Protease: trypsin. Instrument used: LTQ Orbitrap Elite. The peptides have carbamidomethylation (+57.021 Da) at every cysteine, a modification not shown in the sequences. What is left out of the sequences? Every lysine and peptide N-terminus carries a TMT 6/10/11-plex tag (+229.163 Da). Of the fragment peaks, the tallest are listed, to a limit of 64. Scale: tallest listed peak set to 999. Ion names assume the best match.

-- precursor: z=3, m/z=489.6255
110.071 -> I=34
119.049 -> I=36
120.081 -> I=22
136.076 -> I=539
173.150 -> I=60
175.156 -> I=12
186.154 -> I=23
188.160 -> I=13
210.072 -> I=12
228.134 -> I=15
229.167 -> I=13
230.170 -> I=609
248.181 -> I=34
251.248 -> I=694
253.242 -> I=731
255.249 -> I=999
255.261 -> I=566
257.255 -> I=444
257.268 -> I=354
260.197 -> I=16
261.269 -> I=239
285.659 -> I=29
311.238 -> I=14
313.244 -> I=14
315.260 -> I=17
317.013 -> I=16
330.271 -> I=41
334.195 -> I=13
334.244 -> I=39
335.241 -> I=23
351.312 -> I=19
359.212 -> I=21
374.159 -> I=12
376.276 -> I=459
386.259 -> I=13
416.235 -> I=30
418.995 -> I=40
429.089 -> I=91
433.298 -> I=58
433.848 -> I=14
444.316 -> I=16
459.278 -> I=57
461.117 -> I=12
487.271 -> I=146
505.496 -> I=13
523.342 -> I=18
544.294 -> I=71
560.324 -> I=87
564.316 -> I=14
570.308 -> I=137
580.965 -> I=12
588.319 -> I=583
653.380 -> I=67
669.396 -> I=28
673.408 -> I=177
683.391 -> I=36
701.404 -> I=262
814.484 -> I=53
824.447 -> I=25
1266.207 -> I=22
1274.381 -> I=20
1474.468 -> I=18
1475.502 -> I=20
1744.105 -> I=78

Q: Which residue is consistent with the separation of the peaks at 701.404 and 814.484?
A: It works out to 113.080, which fits leucine or isoleucine (L/I) (residue mass 113.084).

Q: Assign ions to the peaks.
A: 136.076 [imm. Y], 230.170 [cleaved tag], 359.212 [b1], 376.276 [y1], 416.235 [b2], 433.298 [y2], 459.278 [a3], 487.271 [b3], 560.324 [a4], 570.308 [b4-H2O], 588.319 [b4], 653.380 [y4], 673.408 [a5], 683.391 [b5-H2O], 701.404 [b5], 814.484 [b6]

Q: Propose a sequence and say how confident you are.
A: EGATLIYGGK - 0.99

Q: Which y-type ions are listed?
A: y1, y2 and y4.

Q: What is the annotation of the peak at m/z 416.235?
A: m/z 416.235 is identified as b2, representing the first 2 residues (EG), charge 1+.